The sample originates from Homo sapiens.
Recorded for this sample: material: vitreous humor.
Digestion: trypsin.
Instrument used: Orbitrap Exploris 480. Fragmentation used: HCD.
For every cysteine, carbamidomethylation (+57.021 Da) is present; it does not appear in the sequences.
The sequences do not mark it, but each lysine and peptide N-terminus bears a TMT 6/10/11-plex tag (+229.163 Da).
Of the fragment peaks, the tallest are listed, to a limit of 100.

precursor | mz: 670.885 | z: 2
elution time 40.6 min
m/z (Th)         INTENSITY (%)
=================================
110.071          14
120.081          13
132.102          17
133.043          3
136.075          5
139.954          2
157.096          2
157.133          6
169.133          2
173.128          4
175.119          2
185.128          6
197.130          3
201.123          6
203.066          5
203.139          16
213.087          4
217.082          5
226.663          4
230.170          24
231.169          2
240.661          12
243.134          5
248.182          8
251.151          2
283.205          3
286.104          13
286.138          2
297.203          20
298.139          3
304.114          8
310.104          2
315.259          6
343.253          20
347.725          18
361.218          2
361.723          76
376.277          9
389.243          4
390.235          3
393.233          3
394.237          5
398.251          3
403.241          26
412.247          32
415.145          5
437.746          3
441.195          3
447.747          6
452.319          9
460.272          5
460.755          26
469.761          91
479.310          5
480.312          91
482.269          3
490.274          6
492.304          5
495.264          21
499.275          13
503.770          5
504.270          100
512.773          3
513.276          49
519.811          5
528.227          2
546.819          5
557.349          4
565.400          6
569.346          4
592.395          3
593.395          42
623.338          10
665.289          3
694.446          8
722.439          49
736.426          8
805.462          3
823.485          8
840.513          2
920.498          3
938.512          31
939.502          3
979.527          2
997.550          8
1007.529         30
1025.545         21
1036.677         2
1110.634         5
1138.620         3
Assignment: LHLETDSLAL (99%)
Modified residues: only the fixed ones | Matched intensity: 69% | Bonds covered: 9 of 9 | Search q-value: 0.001 | Peptide ends: one end was not made by the enzyme
Identified fragments: 132.10 = y1, 203.14 = y2, 343.25 = b1, 480.31 = b2, 593.40 = b3, 722.44 = b4, 823.49 = b5, 412.25 = b5++, 938.51 = b6, 469.76 = b6++, 1025.55 = b7, 513.28 = b7++, 1138.62 = b8, 185.13 = y2-H2O, 403.24 = b5-H2O++, 920.50 = b6-H2O, 460.76 = b6-H2O++, 1007.53 = b7-H2O, 504.27 = b7-H2O++, 315.26 = a1, 452.32 = a2, 565.40 = a3, 694.45 = a4, 997.55 = a7, 1110.63 = a8, 173.13 = int(SL-CO), 201.12 = int(SL), 203.07 = int(DS), 217.08 = int(TD), 243.13 = int(LE), 251.15 = int(HL), 286.10 = int(TDS-H2O), 304.11 = int(TDS), 110.07 = imm(H), 230.17 = intact tag